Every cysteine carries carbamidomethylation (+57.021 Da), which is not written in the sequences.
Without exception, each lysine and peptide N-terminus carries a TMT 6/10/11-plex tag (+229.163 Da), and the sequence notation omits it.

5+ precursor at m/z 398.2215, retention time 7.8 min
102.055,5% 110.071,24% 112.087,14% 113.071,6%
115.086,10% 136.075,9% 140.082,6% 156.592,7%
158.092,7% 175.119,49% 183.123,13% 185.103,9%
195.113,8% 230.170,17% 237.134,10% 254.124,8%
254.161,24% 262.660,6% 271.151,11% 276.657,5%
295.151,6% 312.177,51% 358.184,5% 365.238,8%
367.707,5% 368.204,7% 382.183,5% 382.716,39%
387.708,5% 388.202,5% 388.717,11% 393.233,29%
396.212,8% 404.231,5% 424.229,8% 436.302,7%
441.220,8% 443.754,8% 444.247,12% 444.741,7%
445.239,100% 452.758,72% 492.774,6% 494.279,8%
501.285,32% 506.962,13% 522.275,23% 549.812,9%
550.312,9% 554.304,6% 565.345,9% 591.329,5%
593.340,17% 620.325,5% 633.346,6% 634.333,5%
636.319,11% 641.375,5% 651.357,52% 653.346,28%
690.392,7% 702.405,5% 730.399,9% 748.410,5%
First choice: YENRPPPPRPLEHR - 99%
Modifications: only the fixed ones
Molecular formula: C86[13C]4H140N27[15N]O23
Calculated mass: 1986.0751 Da
Bonds covered: 12 of 13
From protein: Putative calcium ion binding protein (CTHT_0009800, G0S0F1)
Location: 48-61
Protein's organism: Chaetomium thermophilum
Peak assignments:
102.055 imm(E)
110.071 imm(H)
112.087 imm(R-NH3)
136.075 imm(Y)
156.592 y2^2
158.092 y1-NH3
175.119 y1
195.113 int PP
230.170 tag ion
254.161 int RP
271.151 int NR
295.151 y2-NH3
312.177 y2
365.238 a1
368.204 int NRP
387.708 b4-H2O^2
388.202 b4-NH3^2
393.233 b1
404.231 y6^2
441.220 y3
443.754 y7-H2O^2
444.247 y7-NH3^2
445.239 b5^2
452.758 y7^2
492.774 y8-NH3^2
494.279 a2
501.285 y8^2
522.275 b2
549.812 y9^2
550.312 y9^2 M+1
554.304 y4
593.340 int PRPLE
633.346 y5-H2O
634.333 y5-NH3
636.319 b3
651.357 y5
690.392 int PPRPLE
730.399 int PRPLEH

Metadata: The sample was sourced from Thermochaetoides thermophila. Recorded for this sample: strain: CGMCC 3.17990; material: mycelium; medium: CCM medium; time: 3 days growth; temperature: 30, 50 and 55 °C mixed in one TMT set; fraction: 10. Protease for the digest: trypsin. Mass spectrometer: Q Exactive Plus. Fragmentation method: HCD.